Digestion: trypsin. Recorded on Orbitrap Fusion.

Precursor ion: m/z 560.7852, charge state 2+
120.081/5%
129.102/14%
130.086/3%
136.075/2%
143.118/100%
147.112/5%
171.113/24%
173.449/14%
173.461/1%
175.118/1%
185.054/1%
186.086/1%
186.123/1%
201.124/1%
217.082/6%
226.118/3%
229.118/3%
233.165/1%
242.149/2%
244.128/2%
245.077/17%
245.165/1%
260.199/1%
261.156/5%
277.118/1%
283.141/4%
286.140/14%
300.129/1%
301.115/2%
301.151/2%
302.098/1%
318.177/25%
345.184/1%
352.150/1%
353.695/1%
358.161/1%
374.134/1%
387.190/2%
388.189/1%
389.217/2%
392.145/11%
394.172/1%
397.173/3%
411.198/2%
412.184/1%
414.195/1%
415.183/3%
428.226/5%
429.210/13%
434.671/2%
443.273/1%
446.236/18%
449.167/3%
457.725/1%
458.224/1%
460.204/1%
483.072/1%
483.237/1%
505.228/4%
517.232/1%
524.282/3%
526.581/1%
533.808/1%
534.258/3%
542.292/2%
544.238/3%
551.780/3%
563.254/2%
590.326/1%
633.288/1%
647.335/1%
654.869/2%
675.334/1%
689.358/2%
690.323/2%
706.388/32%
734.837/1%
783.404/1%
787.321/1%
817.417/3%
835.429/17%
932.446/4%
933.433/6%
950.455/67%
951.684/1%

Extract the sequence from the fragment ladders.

Precursor m/z 560.7852 at 2+ works out to 1119.556 Da neutral mass.

y-ion ladder, read starting at the C-terminus, from H2O plus a proton (19.018):
y1 147.112: +128.094 = K
y2 261.156: +114.044 = N
y3 318.177: +57.021 = G
y4 446.236: +128.059 = Q
y6 706.388: +260.152 = a gap, perhaps F + L/I
y7 835.429: +129.041 = E
y8 950.455: +115.026 = D
Beyond the last y ion, up to the whole peptide (MH+): 170.11 = a gap, perhaps A + V, or G + L/I

b series | from N-terminus | start H+ (1.007):
b2 171.113: +170.106 = a gap, perhaps A + V, or G + L/I
b3 286.140: +115.027 = D
b4 415.183: +129.043 = E
b6 675.334: +260.151 = a gap, perhaps F + L/I

The steps fix [170.106 Da]DE[260.151 Da]QGNK, where a mass stands for residues that they leave open.

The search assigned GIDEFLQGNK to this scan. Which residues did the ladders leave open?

Gap 170.106 -> GI (170.106)
Gap 260.151 -> FL (260.152)
The peptide's calculated mass is 1119.556 Da.

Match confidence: 99%
Fragment assignments: 143.12 [a2]; 950.46 [y8]; 706.39 [y6]; 318.18 [y3]; 171.11 [b2]; 446.24 [y4]; 835.43 [y7]; 245.08 [internal-DE]; 286.14 [b3]; 129.10 [y1-H2O]; 429.21 [y4-NH3]; 392.15 [internal-DEF]; 933.43 [y8-NH3]; 217.08 [internal-DE-CO]; 147.11 [y1]; 120.08 [imm(F)]; 428.23 [y4-H2O]; 261.16 [y2]; 505.23 [internal-IDEF]; 932.45 [y8-H2O]; 397.17 [b4-H2O]; 415.18 [b4]; 817.42 [y7-H2O]; 551.78 [p-H2O++]; 544.24 [b5-H2O]; 229.12 [internal-ID]; 130.09 [y1-NH3]; 689.36 [y6-NH3]; 389.22 [internal-FLQ]; 387.19 [a4]; 242.15 [internal-LQ]; 542.29 [y5-NH3]; 301.15 [y3-NH3]; 244.13 [y2-NH3]; 647.34 [a6]; 374.13 [internal-DEF-H2O]; 277.12 [internal-EF]; 201.12 [internal-ID-CO]; 186.09 [internal-QG]; 300.13 [internal-QGN]; 675.33 [b6]; 358.16 [internal-IDE]; 353.70 [y6++]; 345.18 [y6-NH3++]